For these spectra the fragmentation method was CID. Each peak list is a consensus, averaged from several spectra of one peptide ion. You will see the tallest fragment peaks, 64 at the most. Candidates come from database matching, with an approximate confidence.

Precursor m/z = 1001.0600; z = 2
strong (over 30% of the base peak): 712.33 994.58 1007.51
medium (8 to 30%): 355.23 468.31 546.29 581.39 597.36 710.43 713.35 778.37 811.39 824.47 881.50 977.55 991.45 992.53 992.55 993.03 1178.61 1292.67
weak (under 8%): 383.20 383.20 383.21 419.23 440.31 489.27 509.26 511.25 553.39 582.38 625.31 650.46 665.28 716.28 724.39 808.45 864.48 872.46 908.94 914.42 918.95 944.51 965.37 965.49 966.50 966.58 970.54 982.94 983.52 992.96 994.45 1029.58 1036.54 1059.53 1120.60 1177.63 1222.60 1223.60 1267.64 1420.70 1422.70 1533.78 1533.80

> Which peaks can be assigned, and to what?
- 383.20: y(3) +VQH
- 511.25: y(4) +Q
- 712.33: y(6) +SN
- 811.39: y(7) +V
- 1007.51: y(9) +PV
- 1120.60: y(10) +I
- 1177.63: y(11) +G
- 1420.70: y(13) +EN
- 1533.80: y(14) +L
- 944.51: y(17)++ +QII
- 355.23: b(3) +LQI
- 468.31: b(4) +I
- 581.39: b(5) +L
- 710.43: b(6) +E
- 824.47: b(7) +N
- 881.50: b(8) +G
- 994.58: b(9) +I
- 864.48: b(8)-NH3
- 977.55: b(9)-NH3
- 440.31: a(4)
- 553.39: a(5)
- 966.58: a(9)
- 992.55: precursor-NH3++
- 625.31: int(PVVSNQ)
- 993.03: precursor-NH3++ isotope

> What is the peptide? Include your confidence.
LQIILENGIPVVSNQVQH
P(correct): 0.99

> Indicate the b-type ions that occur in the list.
b3, b4, b5, b6, b7, b8 and b9.

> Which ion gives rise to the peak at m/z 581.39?
Identity of m/z 581.39: b(5) - the first 5 residues (LQIIL), charge 1+.